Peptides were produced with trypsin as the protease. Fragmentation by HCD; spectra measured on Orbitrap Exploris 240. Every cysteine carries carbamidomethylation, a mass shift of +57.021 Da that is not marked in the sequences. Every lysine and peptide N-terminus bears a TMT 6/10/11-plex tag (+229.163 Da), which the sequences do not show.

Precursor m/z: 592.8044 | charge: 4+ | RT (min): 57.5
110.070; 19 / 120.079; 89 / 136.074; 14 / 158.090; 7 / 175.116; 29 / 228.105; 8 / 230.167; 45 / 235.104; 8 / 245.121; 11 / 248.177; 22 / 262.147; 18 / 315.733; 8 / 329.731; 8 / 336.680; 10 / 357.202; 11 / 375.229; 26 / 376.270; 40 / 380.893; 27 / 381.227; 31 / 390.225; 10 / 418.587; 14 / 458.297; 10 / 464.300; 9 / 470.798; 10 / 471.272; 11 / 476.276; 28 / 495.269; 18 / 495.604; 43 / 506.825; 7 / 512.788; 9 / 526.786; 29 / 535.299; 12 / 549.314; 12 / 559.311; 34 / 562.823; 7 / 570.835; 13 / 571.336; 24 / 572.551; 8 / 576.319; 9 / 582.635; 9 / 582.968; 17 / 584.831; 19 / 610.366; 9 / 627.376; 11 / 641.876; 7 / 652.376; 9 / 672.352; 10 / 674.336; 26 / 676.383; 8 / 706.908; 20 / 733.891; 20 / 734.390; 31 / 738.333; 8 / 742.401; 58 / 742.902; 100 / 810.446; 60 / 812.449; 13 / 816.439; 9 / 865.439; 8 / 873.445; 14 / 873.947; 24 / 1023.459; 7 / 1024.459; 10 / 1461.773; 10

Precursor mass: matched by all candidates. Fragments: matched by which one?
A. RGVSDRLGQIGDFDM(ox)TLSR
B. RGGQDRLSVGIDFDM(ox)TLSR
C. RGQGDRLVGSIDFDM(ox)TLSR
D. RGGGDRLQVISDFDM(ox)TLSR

(D)
The matched b and y ions number 9 for A, 9 for B, 11 for C and 16 for D.

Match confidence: confident
Fragment ions:
| m/z | ion |
|---|---|
| 120.08 | imm(F) |
| 158.09 | y1-NH3 |
| 175.12 | y1 |
| 230.17 | whole tag |
| 245.12 | y2-NH3 |
| 262.15 | y2 |
| 336.68 | b5 2+ |
| 357.20 | b8 3+ |
| 375.23 | y3 |
| 390.23 | b9 3+ |
| 471.27 | b7 2+ |
| 476.28 | y4 |
| 495.27 | b12 3+ |
| 526.79 | b8-NH3 2+ |
| 535.30 | b8 2+ |
| 559.31 | y5-CH4SO |
| 576.32 | b9-NH3 2+ |
| 582.64 | b14 3+ |
| 582.97 | b14 3+ 13C |
| 584.83 | b9 2+ |
| 672.35 | b5 |
| 674.34 | y6-CH4SO |
| 733.89 | b12-NH3 2+ |
| 734.39 | b12-NH3 2+ 13C |
| 738.33 | y6 |
| 742.40 | b12 2+ |
| 742.90 | b12 2+ 13C |
| 810.45 | b6-H2O |
| 873.45 | b14 2+ |
| 873.95 | b14 2+ 13C |
| 1023.46 | y9-CH4SO |